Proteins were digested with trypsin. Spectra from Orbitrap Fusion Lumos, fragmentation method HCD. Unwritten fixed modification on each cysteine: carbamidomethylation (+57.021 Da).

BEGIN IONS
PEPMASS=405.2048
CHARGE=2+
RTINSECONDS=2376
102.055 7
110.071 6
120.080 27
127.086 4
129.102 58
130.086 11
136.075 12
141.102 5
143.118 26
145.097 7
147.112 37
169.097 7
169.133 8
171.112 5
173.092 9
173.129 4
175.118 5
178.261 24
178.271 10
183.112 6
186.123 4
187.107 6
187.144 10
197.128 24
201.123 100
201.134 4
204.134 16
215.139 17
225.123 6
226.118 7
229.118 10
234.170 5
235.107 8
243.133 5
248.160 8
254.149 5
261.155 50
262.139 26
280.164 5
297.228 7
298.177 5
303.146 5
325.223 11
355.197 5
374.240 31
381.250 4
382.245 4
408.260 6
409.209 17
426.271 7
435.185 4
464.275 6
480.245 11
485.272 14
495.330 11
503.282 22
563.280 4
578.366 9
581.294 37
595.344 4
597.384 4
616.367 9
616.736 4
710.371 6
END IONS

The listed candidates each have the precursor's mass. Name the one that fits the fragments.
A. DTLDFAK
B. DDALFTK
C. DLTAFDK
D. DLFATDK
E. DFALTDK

C.

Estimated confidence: almost certain, 98%
Peak annotations:
imm(F) 120.080
y1-18 129.102
y1-17 130.086
y1 147.112
a2 201.123
b2 229.118
y2 262.139
y3 409.209
int. TAFD 435.185
y4 480.245
y5-18 563.280
y5 581.294
Apparently also in the isolation window: GIKPVTLELGGK, charge 3, m/z 404.58; its peaks: b2 171.112, y2 204.134, y3 261.155, y4 374.240, b5 495.330, y5 503.282, y6 616.367